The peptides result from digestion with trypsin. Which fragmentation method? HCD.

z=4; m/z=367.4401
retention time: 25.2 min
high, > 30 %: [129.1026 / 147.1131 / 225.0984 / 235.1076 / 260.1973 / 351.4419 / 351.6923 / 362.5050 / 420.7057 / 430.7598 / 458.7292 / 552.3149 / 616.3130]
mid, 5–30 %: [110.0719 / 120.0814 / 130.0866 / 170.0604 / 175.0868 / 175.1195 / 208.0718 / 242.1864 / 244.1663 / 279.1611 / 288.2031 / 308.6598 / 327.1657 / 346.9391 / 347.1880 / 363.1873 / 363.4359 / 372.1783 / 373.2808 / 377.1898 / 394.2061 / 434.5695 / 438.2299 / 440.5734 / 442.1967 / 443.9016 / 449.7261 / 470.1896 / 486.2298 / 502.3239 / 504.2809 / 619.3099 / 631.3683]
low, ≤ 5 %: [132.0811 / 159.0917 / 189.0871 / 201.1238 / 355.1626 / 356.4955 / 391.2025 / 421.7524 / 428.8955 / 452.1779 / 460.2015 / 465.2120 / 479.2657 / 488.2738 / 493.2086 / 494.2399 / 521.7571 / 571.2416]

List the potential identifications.
M(ox)SEKDTKEEILK [99%]

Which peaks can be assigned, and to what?
129.1026 y1-H2O; 130.0866 y1-NH3; 147.1131 y1; 242.1864 y2-H2O; 260.1973 y2; 351.4419 precursor-CH4SO 4+; 351.6923 precursor-CH4SO 4+ isotope; 363.1873 precursor-NH3 4+; 363.4359 precursor-NH3 4+ isotope; 372.1783 int EEI; 373.2808 y3; 421.7524 y7-H2O 2+; 430.7598 y7 2+; 440.5734 y11 3+; 460.2015 int SEKD; 479.2657 y8-H2O 2+; 488.2738 y8 2+; 502.3239 y4; 552.3149 y9 2+; 631.3683 y5